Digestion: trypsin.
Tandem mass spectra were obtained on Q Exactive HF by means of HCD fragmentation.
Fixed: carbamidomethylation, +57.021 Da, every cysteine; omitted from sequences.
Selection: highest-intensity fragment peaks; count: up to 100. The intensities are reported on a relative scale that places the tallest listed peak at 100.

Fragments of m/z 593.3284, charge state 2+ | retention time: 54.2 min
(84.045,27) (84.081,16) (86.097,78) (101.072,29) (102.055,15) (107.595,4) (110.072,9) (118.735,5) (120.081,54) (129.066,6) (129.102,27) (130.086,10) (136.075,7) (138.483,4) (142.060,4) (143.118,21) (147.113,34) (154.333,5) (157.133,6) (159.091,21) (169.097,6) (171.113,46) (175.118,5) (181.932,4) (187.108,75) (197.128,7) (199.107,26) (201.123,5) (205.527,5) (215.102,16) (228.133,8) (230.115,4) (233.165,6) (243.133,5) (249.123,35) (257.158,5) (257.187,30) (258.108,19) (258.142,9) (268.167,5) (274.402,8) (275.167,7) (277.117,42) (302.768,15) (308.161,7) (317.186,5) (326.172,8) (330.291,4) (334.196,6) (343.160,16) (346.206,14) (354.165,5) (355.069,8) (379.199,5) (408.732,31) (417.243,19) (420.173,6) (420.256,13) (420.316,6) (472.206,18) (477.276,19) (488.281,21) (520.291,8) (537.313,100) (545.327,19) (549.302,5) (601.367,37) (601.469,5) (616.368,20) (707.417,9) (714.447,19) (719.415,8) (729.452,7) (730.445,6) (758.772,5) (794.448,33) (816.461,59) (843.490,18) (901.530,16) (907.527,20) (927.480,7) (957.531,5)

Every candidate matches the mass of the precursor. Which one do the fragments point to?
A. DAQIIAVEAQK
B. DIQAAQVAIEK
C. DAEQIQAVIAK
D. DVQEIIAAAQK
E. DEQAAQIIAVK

D, peptide DVQEIIAAAQK.

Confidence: 0.99
Peak identities:
147.113: y(1)+
275.167: y(2)+
346.206: y(3)+
417.243: y(4)+
488.281: y(5)+
601.367: y(6)+
714.447: y(7)+
843.490: y(8)+
215.102: b(2)+
343.160: b(3)+
472.206: b(4)+
129.102: y(1)-H2O+
130.086: y(1)-NH3+
257.158: y(2)-H2O+
258.142: y(2)-NH3+
477.276: y(9)-H2O++
187.108: a(2)+
84.045: immonium E-H2O
84.081: immonium K-NH3
86.097: immonium L/I
101.072: immonium Q
102.055: immonium E